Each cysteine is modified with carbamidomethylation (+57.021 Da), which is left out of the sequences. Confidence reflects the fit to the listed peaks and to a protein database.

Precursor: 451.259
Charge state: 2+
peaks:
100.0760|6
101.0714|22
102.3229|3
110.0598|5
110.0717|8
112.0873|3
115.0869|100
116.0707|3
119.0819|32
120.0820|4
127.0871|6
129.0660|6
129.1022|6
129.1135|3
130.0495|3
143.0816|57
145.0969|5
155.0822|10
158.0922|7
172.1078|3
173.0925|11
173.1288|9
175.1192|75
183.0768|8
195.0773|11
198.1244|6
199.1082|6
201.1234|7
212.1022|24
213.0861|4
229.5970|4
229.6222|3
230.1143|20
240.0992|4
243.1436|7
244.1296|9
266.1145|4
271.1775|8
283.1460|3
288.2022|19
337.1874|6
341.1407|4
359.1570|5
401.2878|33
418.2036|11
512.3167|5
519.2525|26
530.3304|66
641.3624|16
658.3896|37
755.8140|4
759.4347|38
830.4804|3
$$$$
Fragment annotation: 175.1192: y1 +R, 288.2022: y2 +I, 401.2878: y3 +L, 530.3304: y4 +E, 658.3896: y5 +Q, 759.4347: y6 +T, 830.4804: y7 +A, 143.0816: b2 +AA, 244.1296: b3 +T, 158.0922: y1-17, 271.1775: y2-17, 512.3167: y4-18, 641.3624: y5-17, 115.0869: a2, 145.0969: internal AT-28, 155.0822: internal AT-18, 173.0925: internal AT, 212.1022: internal TQ-18, 230.1143: internal TQ, 359.1570: internal TQE, 101.0714: Imm-Q, 112.0873: Imm-R-17, 129.1135: Imm-R
Rank 1: AATQELIR (0.99)
PTMs: none
Matched intensity: 73%
Backbone bonds with an ion: 7 of 7
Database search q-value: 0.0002
Source protein: PhoH family protein (H16_A2270, Q0K9F4)
Organism: Cupriavidus necator
Measured neutral mass: 900.503 Da

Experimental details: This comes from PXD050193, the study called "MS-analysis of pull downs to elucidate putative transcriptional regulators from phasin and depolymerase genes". The sample material stems from Cupriavidus necator H16. The sample: strain: Re2058/pCB113 (derived from H16); material: promoter pull-down eluate from crude protein extract; medium: mineral salts medium with canola oil and urea; treatment: promoter DNA pull-down. Proteins were proteolysed with trypsin. Analysis was carried out on Q Exactive HF. Note that fragments of known charge are reported as if singly charged.